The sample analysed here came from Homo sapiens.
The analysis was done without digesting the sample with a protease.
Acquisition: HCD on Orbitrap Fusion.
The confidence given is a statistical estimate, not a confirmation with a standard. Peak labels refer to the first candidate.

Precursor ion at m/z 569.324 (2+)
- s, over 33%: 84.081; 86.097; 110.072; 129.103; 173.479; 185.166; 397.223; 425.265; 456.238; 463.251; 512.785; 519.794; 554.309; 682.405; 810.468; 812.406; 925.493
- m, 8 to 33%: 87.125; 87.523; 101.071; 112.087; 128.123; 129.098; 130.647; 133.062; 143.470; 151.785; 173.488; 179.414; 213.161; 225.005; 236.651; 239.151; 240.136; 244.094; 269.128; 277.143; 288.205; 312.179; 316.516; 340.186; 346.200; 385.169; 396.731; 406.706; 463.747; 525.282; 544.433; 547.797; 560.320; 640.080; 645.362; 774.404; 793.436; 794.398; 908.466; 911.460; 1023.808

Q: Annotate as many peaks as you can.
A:
y2 288.21
y3 425.27
y4 554.31
y5 682.41
y6 810.47
y7 925.49
y7^2 463.25
y8^2 519.79
b2 213.16
y6-17 793.44
y6-18^2 396.73
y6-17^2 397.22
y7-17 908.47
a2 185.17
prec-18^2 560.32
int. DQ 244.09
imm(K-17) 84.08
imm(L/I) 86.10
imm(Q) 101.07
imm(H) 110.07
imm(R-17) 112.09

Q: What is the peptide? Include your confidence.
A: VLDQKEHRL
Confidence: 99%

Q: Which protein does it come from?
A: Heterogeneous nuclear ribonucleoprotein A/B (HNRNPAB, Q99729), residues 126 to 134.

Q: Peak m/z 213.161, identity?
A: That peak, m/z 213.161, is b2: the first 2 residues (VL), charge 1+.